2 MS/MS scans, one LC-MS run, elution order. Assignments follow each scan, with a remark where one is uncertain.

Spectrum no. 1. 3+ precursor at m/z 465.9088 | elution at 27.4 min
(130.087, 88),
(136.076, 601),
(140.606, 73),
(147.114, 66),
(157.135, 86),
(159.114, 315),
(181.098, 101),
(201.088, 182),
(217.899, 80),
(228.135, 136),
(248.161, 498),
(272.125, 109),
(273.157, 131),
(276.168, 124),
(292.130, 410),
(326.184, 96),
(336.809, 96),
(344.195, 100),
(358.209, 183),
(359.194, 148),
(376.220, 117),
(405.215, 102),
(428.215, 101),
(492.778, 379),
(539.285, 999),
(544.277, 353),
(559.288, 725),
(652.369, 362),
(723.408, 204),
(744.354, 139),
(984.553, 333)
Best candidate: (+57.02)-SKAEAEALYQTK
Reliability: more likely than not, 65%
Other possibilities: SK(+57.02)AEAEALYQTK - less likely, 10%
The doubt is over which residue is modified.
What each peak is, assuming the first: y1-NH3 = 130.087, imm Y = 136.076, y1 = 147.114, internal-AE = 201.088, y2 = 248.161, internal-AEA = 272.125, b2 = 273.157, internal-YQ = 292.130, b3-H2O = 326.184, b3 = 344.195, y3-H2O = 358.209, y3-NH3 = 359.194, y3 = 376.220, internal-LYQ = 405.215, y4 = 539.285, b5 = 544.277, y5 = 652.369, y6 = 723.408, b7 = 744.354

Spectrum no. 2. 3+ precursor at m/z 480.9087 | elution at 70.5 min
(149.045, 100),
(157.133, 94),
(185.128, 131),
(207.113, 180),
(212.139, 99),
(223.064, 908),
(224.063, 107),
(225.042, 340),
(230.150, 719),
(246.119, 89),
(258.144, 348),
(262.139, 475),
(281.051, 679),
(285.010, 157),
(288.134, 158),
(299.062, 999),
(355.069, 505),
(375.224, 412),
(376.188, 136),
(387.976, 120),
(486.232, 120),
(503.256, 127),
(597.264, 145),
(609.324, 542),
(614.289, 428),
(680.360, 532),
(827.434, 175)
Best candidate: (+43.01)-TLNNQFASFIDK
Reliability: more likely than not, 80%
What each peak is: a2 = 230.150, b2 = 258.144, y2 = 262.139, y3 = 375.224, internal-FID = 376.188, b4 = 486.232, b5-NH3 = 597.264, y5 = 609.324, b5 = 614.289, y6 = 680.360, y7 = 827.434

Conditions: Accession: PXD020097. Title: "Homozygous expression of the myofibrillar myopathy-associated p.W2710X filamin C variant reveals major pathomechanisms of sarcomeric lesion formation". In terms of species, the sample is from Mus musculus. Laser microdissection of type I and II soleus fiber sarcoplasm; formic acid lysis, reduction/alkylation, tryptic digestion; ~200 ng peptides on UltiMate 3000 nano LC coupled to Q Exactive, label-free DDA; Mascot search, spectral counting. The digestion used trypsin. The instrument was Q Exactive.